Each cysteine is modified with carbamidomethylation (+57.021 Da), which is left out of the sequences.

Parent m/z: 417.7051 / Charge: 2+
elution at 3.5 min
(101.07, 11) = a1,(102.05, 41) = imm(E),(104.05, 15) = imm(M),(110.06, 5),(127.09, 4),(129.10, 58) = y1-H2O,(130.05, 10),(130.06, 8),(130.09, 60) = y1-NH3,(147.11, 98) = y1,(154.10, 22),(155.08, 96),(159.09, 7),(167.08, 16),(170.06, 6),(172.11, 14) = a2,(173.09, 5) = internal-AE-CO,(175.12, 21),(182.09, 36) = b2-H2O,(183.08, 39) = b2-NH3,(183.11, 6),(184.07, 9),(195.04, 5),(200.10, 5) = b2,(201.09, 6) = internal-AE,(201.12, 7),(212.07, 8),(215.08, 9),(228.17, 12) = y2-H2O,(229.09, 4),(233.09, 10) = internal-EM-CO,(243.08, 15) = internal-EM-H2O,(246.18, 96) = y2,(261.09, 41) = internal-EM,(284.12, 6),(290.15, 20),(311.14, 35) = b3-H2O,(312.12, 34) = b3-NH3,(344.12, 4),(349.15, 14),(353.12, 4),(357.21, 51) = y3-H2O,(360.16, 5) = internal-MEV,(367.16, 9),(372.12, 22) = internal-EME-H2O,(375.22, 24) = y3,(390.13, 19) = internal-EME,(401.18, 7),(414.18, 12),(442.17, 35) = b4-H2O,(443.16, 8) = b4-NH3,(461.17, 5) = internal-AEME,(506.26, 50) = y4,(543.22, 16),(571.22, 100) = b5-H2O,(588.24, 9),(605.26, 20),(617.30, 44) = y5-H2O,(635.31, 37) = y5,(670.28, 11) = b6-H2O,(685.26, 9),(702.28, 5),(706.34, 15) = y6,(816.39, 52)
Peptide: QAEMEVK, very high
Modifications: none; Formula: C34H59N9O13S; Monoisotopic mass: 833.3953 Da; Error: +0.4 ppm; Intensity explained: 71%; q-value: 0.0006; Residues the ladder does not order: none

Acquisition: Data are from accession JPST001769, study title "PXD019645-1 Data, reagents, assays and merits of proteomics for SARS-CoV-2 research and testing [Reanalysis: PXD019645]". The sample was digested using trypsin. What were the spectra measured on? Orbitrap Fusion Lumos.